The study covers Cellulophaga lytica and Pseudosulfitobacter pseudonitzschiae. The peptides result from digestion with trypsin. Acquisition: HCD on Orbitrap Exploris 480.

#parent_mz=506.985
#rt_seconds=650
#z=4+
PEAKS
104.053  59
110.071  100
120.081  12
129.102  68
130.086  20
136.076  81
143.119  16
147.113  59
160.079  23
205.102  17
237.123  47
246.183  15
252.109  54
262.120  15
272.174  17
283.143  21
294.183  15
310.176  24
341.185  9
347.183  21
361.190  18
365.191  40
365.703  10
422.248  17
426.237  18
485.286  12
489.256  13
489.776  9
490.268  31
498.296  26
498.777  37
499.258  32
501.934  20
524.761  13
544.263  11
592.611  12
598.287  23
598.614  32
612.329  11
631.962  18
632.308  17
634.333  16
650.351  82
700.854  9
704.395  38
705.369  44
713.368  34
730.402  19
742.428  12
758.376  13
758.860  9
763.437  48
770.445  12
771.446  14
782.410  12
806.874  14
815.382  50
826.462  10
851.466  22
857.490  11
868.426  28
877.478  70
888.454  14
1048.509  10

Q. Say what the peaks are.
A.
  147.113 y_1 +K
  246.183 y_2 +V
  782.410 y_7
  1048.509 y_9 +HE
  524.761 y_9^2+
  700.854 y_12^2+ +SHK
  758.376 y_13^2+ +D
  815.382 y_14^2+ +N
  598.287 y_15^3+ +Y
  631.962 y_16^3+ +T
  129.102 y_1-H2O
  130.086 y_1-NH3
  806.874 y_14-NH3^2+
  205.102 a_2
  104.053 immonium M
  110.071 immonium H
  120.081 immonium F
  136.076 immonium Y

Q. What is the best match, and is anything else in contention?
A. MTYNDSHKHESNFTSVK 99%
Apparently also in the isolation window: HNIPTAAYK, 2+, precursor 507.77. Ions: b_2 252.109, y_2 310.176, b_6 634.333, y_6 650.351, b_7 705.369, y_7 763.437, y_8 877.478